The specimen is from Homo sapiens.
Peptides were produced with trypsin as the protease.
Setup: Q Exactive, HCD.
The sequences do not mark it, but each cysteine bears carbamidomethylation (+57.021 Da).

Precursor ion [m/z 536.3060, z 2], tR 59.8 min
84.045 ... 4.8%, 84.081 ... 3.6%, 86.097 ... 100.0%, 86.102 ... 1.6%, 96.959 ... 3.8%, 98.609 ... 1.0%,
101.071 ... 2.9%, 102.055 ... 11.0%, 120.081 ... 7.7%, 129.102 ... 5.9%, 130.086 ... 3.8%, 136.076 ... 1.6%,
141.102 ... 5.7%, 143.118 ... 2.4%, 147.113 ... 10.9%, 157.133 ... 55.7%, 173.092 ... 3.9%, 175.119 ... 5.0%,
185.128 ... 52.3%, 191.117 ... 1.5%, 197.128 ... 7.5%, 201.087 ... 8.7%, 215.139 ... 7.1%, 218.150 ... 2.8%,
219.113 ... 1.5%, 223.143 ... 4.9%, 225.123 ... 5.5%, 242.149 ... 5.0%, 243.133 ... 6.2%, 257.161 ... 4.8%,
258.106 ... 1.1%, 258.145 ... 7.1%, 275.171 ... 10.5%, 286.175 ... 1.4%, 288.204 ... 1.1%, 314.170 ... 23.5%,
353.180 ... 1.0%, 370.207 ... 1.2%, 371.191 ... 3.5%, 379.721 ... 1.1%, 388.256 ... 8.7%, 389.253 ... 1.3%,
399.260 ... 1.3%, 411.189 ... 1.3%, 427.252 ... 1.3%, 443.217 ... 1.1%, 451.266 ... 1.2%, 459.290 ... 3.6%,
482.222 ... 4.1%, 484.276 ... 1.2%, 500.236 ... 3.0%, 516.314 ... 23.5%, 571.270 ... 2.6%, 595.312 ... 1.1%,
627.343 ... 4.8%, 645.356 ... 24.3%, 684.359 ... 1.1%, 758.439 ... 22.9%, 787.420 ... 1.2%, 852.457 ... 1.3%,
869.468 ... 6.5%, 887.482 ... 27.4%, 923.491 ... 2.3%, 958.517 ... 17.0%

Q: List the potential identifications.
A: LAELEGALQK
Estimated confidence: 99%

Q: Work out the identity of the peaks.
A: 147.113 is y1 | 275.171 is y2 | 388.256 is y3 | 459.290 is y4 | 516.314 is y5 | 645.356 is y6 | 758.439 is y7 | 379.721 is y7++ | 887.482 is y8 | 958.517 is y9 | 185.128 is b2 | 314.170 is b3 | 427.252 is b4 | 684.359 is b7 | 129.102 is y1-H2O | 130.086 is y1-NH3 | 257.161 is y2-H2O | 258.145 is y2-NH3 | 627.343 is y6-H2O | 869.468 is y8-H2O | 595.312 is b6-H2O | 157.133 is a2 | 286.175 is a3 | 399.260 is a4 | 173.092 is internal-AE-CO | 201.087 is internal-AE | 215.139 is internal-EL-CO | 225.123 is internal-EL-H2O | 242.149 is internal-LQ | 243.133 is internal-EL | 258.106 is internal-EGA | 370.207 is internal-GALQ | 371.191 is internal-LEGA | 84.045 is E-H2O immonium | 84.081 is K-NH3 immonium | 86.097 is L/I immonium | 101.071 is Q immonium | 102.055 is E immonium

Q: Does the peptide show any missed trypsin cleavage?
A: No.

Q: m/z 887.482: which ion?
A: You are looking at y8 at m/z 887.482, which corresponds to the last 8 residues (ELEGALQK), charge 1+.